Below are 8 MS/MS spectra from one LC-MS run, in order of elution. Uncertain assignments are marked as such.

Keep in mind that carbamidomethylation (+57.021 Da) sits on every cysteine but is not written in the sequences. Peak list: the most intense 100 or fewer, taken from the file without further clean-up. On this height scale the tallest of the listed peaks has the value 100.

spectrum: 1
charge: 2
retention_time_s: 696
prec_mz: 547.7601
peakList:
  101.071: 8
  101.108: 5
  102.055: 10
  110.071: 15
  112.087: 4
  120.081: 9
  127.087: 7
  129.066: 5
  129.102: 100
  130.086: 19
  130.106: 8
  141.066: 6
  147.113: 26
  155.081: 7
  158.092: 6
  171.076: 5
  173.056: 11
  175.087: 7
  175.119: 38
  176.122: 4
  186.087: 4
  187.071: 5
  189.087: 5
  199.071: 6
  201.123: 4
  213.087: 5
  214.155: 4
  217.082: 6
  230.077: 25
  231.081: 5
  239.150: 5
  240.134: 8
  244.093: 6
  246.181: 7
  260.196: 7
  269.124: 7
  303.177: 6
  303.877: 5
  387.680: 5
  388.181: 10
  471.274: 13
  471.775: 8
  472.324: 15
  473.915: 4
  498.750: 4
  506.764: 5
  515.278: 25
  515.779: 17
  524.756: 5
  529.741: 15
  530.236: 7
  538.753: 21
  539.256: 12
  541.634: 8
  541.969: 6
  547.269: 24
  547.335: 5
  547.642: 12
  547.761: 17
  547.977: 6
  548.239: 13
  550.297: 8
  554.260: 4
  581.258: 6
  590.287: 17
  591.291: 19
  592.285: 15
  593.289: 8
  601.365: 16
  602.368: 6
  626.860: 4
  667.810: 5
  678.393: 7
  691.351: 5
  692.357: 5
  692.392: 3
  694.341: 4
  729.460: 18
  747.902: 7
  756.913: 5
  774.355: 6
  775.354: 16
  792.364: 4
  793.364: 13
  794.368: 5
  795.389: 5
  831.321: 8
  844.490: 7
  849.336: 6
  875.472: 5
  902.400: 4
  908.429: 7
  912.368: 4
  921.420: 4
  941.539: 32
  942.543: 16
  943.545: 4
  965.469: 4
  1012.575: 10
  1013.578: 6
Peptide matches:
* ESW(+31.99)EREVK 0.35
* something unlisted 0.65
Peaks accounted for:
129.102,y1-H2O
147.113,y1
538.753,p-H2O^2
130.086,y1-NH3
547.761,p^2
539.256,p-H2O^2+i
102.055,a1
831.321,b6-H2O
130.106,y1-H2O+i
246.181,y2
217.082,b2
849.336,b6
199.071,b2-H2O
189.087,a2
101.108,immonium K
112.087,immonium R-NH3
965.469,y7

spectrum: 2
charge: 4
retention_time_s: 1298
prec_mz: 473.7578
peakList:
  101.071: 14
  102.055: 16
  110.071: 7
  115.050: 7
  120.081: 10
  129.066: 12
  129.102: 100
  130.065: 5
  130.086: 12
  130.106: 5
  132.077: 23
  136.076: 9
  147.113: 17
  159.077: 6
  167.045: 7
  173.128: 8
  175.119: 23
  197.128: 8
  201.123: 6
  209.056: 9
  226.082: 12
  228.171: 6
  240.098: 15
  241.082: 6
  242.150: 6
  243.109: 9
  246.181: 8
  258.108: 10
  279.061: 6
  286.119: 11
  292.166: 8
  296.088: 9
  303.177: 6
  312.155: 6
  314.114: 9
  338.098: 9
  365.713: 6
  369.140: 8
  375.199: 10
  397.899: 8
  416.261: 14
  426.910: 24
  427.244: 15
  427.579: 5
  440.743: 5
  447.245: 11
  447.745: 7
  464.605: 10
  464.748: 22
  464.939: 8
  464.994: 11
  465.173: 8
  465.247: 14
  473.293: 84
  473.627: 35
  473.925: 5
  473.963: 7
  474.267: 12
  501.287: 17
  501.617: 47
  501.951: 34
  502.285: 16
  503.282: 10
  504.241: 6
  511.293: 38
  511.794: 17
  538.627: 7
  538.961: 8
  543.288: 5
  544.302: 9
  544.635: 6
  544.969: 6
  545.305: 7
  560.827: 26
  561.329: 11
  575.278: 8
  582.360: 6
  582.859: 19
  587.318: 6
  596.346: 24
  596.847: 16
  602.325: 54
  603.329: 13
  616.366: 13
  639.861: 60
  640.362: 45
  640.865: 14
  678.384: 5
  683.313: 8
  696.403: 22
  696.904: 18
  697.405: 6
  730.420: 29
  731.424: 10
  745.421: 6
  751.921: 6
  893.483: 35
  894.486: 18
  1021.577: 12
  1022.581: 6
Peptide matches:
* NQEQLSAVKYKGELQR at M+1 0.99
Monoisotopic mass: 1889.9959 Da
Species: Homo sapiens
Peaks accounted for:
639.861,y11^2
602.325,y5
640.362,y11^2+i
511.293,y8^2
893.483,y7
730.420,y6
560.827,y9^2
426.910,y11^3
596.346,y10^2
175.119,y1
696.403,y12^2
696.904,y12^2+i
894.486,y7+i
511.794,y8^2+i
102.055,immonium E
596.847,y10^2+i
427.244,y11^3+i
640.865,y11^2+2i
101.071,immonium Q
416.261,y3
603.329,y5+i
226.082,b2-NH3
1021.577,y8
447.245,y7^2
561.329,y9^2+i
731.424,y6+i
464.605,y12^3
243.109,b2
136.076,immonium Y
464.939,y12^3+i
397.899,y10^3
447.745,y7^2+i
697.405,y12^2+2i
1022.581,y8+i
303.177,y2
751.921,y13-NH3^2
365.713,y6^2
427.579,y11^3+2i

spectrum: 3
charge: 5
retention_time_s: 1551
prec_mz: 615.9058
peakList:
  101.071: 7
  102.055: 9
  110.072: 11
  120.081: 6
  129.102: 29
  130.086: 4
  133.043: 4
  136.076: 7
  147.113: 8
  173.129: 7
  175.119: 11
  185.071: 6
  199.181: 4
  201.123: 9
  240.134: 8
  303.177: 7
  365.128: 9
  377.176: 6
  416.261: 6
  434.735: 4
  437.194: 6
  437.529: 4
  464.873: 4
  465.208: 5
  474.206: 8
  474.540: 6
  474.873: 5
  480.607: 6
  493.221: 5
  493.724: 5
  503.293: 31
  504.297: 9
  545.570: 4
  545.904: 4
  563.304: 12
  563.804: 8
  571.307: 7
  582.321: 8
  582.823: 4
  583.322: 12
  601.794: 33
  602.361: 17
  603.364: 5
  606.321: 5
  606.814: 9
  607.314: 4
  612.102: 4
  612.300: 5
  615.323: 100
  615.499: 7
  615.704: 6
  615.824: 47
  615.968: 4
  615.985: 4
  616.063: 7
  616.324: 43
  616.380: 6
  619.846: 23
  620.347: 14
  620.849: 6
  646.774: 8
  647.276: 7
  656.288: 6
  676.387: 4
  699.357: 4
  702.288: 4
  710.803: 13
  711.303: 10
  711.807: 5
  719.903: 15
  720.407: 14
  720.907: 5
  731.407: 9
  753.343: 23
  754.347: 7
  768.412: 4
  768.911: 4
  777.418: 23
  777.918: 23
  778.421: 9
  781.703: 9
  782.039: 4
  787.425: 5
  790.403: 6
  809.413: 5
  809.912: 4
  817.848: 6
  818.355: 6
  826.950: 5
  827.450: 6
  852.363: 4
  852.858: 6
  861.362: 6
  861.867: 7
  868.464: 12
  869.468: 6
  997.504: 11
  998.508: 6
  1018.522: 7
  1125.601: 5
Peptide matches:
* M(+15.99)DEQKNHHQQQVDSIIKEHEVSIQR at M+3 0.99
Monoisotopic mass: 3071.4843 Da
Species: Homo sapiens
Peaks accounted for:
503.293,y4
777.418,y13^2
777.918,y13^2+i
619.846,y10^2
602.361,y5
719.903,y12^2
620.347,y10^2+i
720.407,y12^2+i
710.803,b11^2
868.464,y7
563.304,y9^2
997.504,y8
110.072,immonium H
175.119,y1
711.303,b11^2+i
102.055,immonium E
778.421,y13^2+2i
504.297,y4+i
731.407,y6
201.123,int. SI
474.206,b11^3
563.804,y9^2+i
646.774,b10^2
647.276,b10^2+i
101.071,immonium Q
303.177,y2
861.867,b14^2+i
173.129,int. SI-CO
818.355,b13^2+i
474.540,b11^3+i
416.261,y3
620.849,y10^2+2i
861.362,b14^2
998.508,y8+i
817.848,b13^2
869.468,y7+i
852.858,b14-NH3^2
827.450,y14^2+i
720.907,y12^2+2i
603.364,y5+i
826.950,y14^2
711.807,b11^2+2i
474.873,b11^3+2i
1125.601,y9
676.387,y11^2
852.363,b14-H2O^2
702.288,b11-NH3^2
434.735,y7^2
768.911,y13-H2O^2+i
768.412,y13-H2O^2
545.904,b13^3+i
545.570,b13^3

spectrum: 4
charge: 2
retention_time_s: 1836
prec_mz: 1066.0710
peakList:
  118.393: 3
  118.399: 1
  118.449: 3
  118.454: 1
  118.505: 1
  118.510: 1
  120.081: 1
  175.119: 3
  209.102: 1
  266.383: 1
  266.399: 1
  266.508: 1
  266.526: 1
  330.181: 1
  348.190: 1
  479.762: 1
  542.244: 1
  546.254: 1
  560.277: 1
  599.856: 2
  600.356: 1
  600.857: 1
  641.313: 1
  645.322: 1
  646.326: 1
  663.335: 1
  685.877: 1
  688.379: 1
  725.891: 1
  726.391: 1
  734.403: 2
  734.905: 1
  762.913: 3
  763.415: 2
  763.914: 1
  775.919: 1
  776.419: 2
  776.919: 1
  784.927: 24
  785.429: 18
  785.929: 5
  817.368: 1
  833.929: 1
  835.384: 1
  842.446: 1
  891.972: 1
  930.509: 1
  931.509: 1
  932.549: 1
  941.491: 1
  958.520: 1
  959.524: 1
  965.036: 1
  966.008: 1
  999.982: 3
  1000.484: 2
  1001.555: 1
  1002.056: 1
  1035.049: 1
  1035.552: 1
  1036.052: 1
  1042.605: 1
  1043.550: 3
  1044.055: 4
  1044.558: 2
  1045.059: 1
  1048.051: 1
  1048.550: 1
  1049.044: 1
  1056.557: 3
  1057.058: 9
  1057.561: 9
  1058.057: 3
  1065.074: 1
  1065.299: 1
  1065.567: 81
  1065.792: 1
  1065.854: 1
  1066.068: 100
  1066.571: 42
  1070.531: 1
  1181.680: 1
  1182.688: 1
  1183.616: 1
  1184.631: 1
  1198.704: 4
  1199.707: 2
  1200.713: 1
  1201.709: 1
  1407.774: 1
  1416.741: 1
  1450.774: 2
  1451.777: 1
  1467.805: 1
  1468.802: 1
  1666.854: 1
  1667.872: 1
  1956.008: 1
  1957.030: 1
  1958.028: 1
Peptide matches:
* VTFVDTPGIIENRKQQER at M+1 0.99
Monoisotopic mass: 2129.1229 Da
Species: Homo sapiens
Peaks accounted for:
1066.068,p^2+i
1065.567,p^2
1066.571,p^2+2i
784.927,y13^2
785.429,y13^2+i
1057.058,p-NH3^2
1057.561,p-NH3^2+i
785.929,y13^2+2i
175.119,y1
1058.057,p-NH3^2+2i
1056.557,p-H2O^2
734.403,y12^2
776.419,y13-NH3^2
1450.774,y12-NH3
734.905,y12^2+i
958.520,y7
1451.777,y12-NH3+i
330.181,b3-H2O
1956.008,b17
776.919,y13-NH3^2+i
725.891,y12-NH3^2
775.919,y13-H2O^2
688.379,y5
120.081,immonium F
1467.805,y12
726.391,y12-NH3^2+i
348.190,b3
1183.616,y9-NH3
842.446,y14^2
959.524,y7+i
1070.531,y8-NH3
645.322,b6-H2O
685.877,y11^2
560.277,y4
1666.854,y14-NH3
941.491,y7-NH3
1468.802,y12+i
663.335,b6
646.326,b6-H2O+i
891.972,y15^2
833.929,y14-NH3^2

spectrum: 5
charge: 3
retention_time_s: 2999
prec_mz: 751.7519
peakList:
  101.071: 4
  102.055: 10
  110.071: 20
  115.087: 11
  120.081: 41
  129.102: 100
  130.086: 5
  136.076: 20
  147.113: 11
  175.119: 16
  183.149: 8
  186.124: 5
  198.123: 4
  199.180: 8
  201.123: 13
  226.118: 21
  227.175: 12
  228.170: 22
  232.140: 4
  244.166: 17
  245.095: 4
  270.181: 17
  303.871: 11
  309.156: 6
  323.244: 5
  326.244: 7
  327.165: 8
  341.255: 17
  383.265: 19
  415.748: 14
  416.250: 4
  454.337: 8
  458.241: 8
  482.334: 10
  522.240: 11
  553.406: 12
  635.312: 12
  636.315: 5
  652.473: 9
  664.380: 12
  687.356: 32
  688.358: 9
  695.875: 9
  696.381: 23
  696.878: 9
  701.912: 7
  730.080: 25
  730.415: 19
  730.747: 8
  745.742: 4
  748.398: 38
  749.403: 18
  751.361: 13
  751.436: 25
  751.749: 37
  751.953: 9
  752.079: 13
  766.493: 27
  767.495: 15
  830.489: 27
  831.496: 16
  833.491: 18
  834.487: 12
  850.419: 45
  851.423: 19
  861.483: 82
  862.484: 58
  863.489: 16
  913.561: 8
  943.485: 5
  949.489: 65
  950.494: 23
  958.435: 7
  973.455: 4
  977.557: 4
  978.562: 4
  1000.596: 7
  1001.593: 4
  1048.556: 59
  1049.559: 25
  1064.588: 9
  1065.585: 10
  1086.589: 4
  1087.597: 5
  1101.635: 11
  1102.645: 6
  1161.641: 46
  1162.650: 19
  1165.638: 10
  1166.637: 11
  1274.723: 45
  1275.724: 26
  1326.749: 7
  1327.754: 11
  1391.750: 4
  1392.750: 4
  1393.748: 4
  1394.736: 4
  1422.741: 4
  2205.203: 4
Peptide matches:
* YRDTVLLPQTSFPM(+15.99)KLLGR at M+2 0.98
Monoisotopic mass: 2250.2195 Da
Species: Homo sapiens
Peaks accounted for:
861.483,b7
862.484,b7+i
120.081,immonium F
748.398,b6
687.356,y12-NH3^2
766.493,y7-CH4SO
830.489,y7
696.381,y12^2+i
136.076,immonium Y
833.491,a7
749.403,b6+i
175.119,y1
831.496,y7+i
863.489,b7+2i
767.495,y7-CH4SO+i
415.748,y7^2
635.312,b5
834.487,a7+i
1101.635,y10-CH4SO
1327.754,y12-CH4SO+i
1166.637,y10+i
1165.638,y10
1065.585,y9+i
696.878,y12^2+2i
695.875,y12^2
1064.588,y9
327.165,int. PQT
913.561,y8-CH4SO
1326.749,y12-CH4SO
326.244,int. VLL
1000.596,y9-CH4SO
309.156,b5-H2O^2
1102.645,y10-CH4SO+i
1087.597,b9+i
636.315,b5+i
416.250,y7^2+i
1001.593,y9-CH4SO+i
977.557,y8
232.140,y2
1086.589,b9
978.562,y8+i
101.071,immonium Q

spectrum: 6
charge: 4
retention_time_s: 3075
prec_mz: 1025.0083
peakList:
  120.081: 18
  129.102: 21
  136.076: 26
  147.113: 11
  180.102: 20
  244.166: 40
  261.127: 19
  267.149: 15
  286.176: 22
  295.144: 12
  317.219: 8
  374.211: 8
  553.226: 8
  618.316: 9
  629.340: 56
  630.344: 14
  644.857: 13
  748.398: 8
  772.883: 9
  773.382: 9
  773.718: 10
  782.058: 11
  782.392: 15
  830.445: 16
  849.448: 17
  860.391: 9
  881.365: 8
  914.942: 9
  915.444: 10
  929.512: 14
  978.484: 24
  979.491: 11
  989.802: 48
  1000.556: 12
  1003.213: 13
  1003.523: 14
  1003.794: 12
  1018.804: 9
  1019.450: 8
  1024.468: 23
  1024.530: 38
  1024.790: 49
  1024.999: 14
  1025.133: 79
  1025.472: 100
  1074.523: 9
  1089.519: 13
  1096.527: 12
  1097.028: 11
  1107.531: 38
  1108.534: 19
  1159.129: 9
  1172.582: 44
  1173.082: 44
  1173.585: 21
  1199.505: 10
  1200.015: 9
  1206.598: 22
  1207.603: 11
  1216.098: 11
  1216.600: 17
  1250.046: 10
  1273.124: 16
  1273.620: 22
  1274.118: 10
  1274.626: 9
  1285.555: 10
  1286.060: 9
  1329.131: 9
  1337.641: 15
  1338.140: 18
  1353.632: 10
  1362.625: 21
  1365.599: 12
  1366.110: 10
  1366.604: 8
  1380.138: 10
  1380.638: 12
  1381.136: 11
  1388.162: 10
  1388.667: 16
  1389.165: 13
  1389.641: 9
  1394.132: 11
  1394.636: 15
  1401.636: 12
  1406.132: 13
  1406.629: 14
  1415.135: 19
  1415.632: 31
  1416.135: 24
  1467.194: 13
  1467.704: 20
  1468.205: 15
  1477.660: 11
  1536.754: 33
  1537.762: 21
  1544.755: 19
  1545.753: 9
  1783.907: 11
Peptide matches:
* INM(+15.99)KDLVVAYGTTENSPVTFAHFPEDTVEQKAESVGR at M+1 0.98
Monoisotopic mass: 4094.9895 Da
Species: Homo sapiens
Peaks accounted for:
1173.082,y21^2+i
1172.582,y21^2
136.076,immonium Y
978.484,y27^3
1273.620,y23^2+i
1173.585,y21^2+2i
1467.704,y27^2+i
1544.755,y14
120.081,immonium F
1338.140,y24^2+i
1216.600,y22^2+i
1388.667,y25^2+i
830.445,b7
1273.124,y23^2
782.392,y21^3+i
1337.641,y24^2
1468.205,y27^2+2i
929.512,b8
1003.523,y9
1089.519,y30^3
1389.165,y25^2+2i
1467.194,y27^2
1000.556,b9
1216.098,y22^2
782.058,y21^3
1274.118,y23^2+2i
1388.162,y25^2
915.444,y16^2+i
1074.523,y19^2
1545.753,y14+i
772.883,y14^2
773.382,y14^2+i
618.316,y6
1274.626,y23^2+3i
914.942,y16^2
1329.131,y24-NH3^2

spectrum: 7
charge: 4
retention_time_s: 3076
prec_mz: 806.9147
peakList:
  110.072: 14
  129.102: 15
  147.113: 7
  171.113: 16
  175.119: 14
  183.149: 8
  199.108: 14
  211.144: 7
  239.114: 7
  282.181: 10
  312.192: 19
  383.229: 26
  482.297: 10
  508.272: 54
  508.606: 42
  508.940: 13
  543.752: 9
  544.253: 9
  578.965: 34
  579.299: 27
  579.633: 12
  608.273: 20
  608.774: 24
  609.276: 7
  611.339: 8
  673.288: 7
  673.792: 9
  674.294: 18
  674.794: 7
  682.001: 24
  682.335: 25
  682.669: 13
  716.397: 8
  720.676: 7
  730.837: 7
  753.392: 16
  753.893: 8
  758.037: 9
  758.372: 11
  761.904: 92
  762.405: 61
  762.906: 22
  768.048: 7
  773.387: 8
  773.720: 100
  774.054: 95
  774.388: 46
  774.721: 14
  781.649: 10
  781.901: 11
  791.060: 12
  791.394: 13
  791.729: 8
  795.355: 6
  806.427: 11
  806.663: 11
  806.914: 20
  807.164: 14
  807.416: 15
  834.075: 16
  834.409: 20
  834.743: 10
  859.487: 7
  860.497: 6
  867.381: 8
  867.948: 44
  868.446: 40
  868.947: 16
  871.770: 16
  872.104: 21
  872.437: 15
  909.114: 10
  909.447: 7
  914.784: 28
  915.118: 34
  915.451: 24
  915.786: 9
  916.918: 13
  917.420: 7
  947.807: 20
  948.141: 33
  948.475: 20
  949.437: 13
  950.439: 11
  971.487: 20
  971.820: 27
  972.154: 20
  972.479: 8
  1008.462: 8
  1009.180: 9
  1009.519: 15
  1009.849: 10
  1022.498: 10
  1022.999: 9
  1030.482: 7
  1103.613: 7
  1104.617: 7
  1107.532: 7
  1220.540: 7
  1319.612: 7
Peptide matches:
* TPLAVELEVLDGHDPDPGRLLCQTRHER at M+1 0.90
Monoisotopic mass: 3222.6204 Da
Species: Homo sapiens
Peaks accounted for:
761.904,y12^2
762.405,y12^2+i
508.272,y12^3
867.948,y14^2
508.606,y12^3+i
868.446,y14^2+i
578.965,y14^3
915.118,y23^3+i
948.141,y24^3+i
914.784,y23^3
971.820,y25^3+i
579.299,y14^3+i
383.229,b4
682.335,y17^3+i
682.001,y17^3
915.451,y23^3+2i
762.906,y12^2+2i
872.104,y22^3+i
948.475,y24^3+2i
947.807,y24^3
834.409,y21^3+i
972.154,y25^3+2i
806.914,p^4+i
971.487,y25^3
312.192,b3
171.113,a2
871.770,y22^3
834.075,y21^3
753.392,y12-NH3^2
868.947,y14^2+2i
872.437,y22^3+2i
807.416,p^4+3i
1009.519,y26^3+i
807.164,p^4+2i
175.119,y1
110.072,immonium H
199.108,b2
791.394,y20^3+i
682.669,y17^3+2i
508.940,y12^3+2i
579.633,y14^3+2i
791.060,y20^3
806.663,p^4
758.372,y19^3+i
482.297,b5
1022.498,y17^2
1009.849,y26^3+2i
834.743,y21^3+2i
282.181,int. PLA
1009.180,y26^3
915.786,y23^3+3i
1022.999,y17^2+i
758.037,y19^3
791.729,y20^3+2i
753.893,y12-NH3^2+i
611.339,b6
183.149,int. PL-CO
211.144,int. PL

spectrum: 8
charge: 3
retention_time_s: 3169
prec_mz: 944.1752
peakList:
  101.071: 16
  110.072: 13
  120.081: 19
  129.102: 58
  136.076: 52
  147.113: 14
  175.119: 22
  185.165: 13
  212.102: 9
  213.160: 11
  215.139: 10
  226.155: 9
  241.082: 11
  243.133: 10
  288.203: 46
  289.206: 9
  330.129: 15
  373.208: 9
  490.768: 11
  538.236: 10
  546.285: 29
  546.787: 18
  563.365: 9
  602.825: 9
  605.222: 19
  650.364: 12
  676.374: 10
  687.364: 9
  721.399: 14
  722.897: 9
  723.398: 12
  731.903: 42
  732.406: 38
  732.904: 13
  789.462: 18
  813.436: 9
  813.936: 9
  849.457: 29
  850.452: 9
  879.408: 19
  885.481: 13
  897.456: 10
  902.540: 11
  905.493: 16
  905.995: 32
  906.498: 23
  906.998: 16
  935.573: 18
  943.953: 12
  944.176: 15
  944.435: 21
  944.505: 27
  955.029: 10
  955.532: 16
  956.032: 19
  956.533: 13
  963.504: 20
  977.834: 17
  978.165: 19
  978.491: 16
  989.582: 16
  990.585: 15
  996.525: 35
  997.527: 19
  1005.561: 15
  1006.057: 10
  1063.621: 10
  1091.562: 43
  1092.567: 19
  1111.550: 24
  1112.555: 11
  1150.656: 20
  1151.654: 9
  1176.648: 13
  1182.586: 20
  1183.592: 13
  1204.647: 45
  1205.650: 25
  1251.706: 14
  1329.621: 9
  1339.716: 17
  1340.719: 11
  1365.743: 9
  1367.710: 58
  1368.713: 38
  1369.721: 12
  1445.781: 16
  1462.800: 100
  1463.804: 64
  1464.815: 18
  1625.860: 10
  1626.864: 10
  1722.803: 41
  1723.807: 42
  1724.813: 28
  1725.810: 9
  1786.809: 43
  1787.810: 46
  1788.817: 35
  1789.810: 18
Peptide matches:
* IVGGRFDAFQLYPNTSQSATLFLRK at M+1 0.99
Monoisotopic mass: 2828.4973 Da
Species: Homo sapiens
Peaks accounted for:
1462.800,y13
1463.804,y13+i
129.102,y1-H2O
1367.710,b12
136.076,immonium Y
1204.647,b11
1091.562,b10
731.903,y13^2
1368.713,b12+i
732.406,y13^2+i
546.285,b10^2
1205.650,b11+i
1150.656,y10
963.504,b9
120.081,immonium F
1092.567,b10+i
546.787,b10^2+i
1464.815,y13+2i
935.573,y8
1339.716,a12
1445.781,y13-NH3
101.071,immonium Q
1251.706,y11
147.113,y1
1176.648,a11
185.165,a2
732.904,y13^2+2i
1369.721,b12+2i
723.398,y13-H2O^2+i
1340.719,a12+i
213.160,b2
1625.860,y14
1626.864,y14+i
1063.621,y9
215.139,int. TL
1365.743,y12
1151.654,y10+i
373.208,int. SATL
563.365,y4
212.102,int. PN
722.897,y13-H2O^2
813.436,y14^2
813.936,y14^2+i
602.825,b11^2

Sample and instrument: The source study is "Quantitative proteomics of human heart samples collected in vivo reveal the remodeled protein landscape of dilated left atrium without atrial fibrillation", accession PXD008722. Sample origin: Homo sapiens. Sample conditions: material: right atrium biopsy; clinical group: mitral valve regurgitation; fraction: 7. Enzymatic digestion was performed using trypsin. These are HCD spectra acquired on Q Exactive.